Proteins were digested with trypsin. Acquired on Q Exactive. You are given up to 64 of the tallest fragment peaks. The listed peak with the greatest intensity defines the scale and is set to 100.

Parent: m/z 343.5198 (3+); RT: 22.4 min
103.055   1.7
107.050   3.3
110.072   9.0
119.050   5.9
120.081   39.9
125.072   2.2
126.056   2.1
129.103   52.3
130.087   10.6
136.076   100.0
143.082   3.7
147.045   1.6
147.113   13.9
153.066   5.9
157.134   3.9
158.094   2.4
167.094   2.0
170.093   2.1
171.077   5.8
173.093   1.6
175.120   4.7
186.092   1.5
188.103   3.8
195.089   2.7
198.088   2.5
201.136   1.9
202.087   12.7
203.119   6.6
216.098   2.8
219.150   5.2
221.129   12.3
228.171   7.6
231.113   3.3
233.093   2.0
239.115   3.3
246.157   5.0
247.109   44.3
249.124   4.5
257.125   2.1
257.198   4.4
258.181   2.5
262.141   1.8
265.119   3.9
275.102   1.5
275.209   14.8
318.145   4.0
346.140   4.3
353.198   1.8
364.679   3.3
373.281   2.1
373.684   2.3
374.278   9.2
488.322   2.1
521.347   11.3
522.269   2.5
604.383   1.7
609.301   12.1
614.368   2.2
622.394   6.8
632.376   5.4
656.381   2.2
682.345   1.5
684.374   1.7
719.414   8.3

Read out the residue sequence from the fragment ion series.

Precursor: m/z 343.5198; charge: 3+; neutral mass: 1027.538 Da.

y ions: C-terminus first, starting mass water plus a proton (19.018):
y1 147.113: +128.095 = K
y2 275.209: +128.096 = K
y3 374.278: +99.069 = V
y4 521.347: +147.069 = F
y5 622.394: +101.047 = T
Spacing between the final y ion and MH+: 406.15 = an unread stretch

Together the steps give <gap 406.15>TFVKK, with each open stretch written as its mass.

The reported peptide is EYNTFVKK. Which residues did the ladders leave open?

EYN accounts for the 406.15 gap (calc. 406.149).
Total: 1027.534 Da calculated, 1027.538 Da from the precursor.

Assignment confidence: confident, 99%
Ions assigned: {"y1": 147.11, "y2": 275.21, "y3": 374.28, "y4": 521.35, "y5": 622.39, "y1-H2O": 129.10, "y1-NH3": 130.09, "y2-H2O": 257.20, "y2-NH3": 258.18, "y5-H2O": 604.38, "y6-NH3": 719.41, "b2-H2O": 275.10, "a2": 265.12, "NT-CO internal": 188.10, "NT-H2O internal": 198.09, "NT internal": 216.10, "TF-CO internal": 221.13, "VK internal": 228.17, "TF-H2O internal": 231.11, "TF internal": 249.12, "F immonium": 120.08, "Y immonium": 136.08}